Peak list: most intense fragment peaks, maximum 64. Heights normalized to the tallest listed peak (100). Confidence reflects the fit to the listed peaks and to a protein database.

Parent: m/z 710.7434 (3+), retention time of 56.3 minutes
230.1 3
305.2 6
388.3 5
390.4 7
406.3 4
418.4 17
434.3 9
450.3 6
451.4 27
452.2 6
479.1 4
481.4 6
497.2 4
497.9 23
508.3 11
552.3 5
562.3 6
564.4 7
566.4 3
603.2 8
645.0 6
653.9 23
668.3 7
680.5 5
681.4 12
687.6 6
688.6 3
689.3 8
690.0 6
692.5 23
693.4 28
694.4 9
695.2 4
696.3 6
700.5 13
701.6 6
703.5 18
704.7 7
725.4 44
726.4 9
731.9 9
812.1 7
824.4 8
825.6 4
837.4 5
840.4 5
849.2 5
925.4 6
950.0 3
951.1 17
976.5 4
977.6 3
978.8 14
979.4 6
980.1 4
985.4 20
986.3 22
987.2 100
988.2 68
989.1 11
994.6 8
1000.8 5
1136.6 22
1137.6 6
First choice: [TMTpro]-EQK[TMTpro]PNTVGC[Carbamidomethyl]GK[TMTpro] [very strong]
Modifications: a TMTpro tag on the N-terminus, a TMTpro tag on K3, carbamidomethylation on C9 and a TMTpro tag on K11
Error: -0.0 ppm
Share of listed intensity explained: 33%
Backbone bonds with an ion: 8 of 10
Source protein: La-related protein 4B (LARP4B, Q92615)
Taxon: Homo sapiens
Order not fixed by the main ion series: P4-T6
Peak labels:
406.3,a1
434.3,b1
451.4,y1
452.2,y1 isotope
497.9,b3++
508.3,y2
562.3,b2
653.9,b6++
668.3,y3
703.5,b7++
725.4,y4
726.4,y4 isotope
731.9,b8++
812.1,b9++
824.4,y5
825.6,y5 isotope
849.2,y10++
994.6,b3
1136.6,y8
1137.6,y8 isotope

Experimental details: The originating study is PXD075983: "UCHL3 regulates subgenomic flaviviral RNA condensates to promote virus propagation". Sample species: Homo sapiens. Sample details: strain: HEK293; material: streptavidin pulldown of cell lysate; extract: biotinylated proteins (BASU proximity labelling, streptavidin enrichment); mixed conditions: ZIKV sfRNA-BoxB or control RNA motif, Zika virus or mock infection. Digested with trypsin. These are CID spectra acquired on Q Exactive HF. MS2 resolution: low (0.5 m/z tolerance).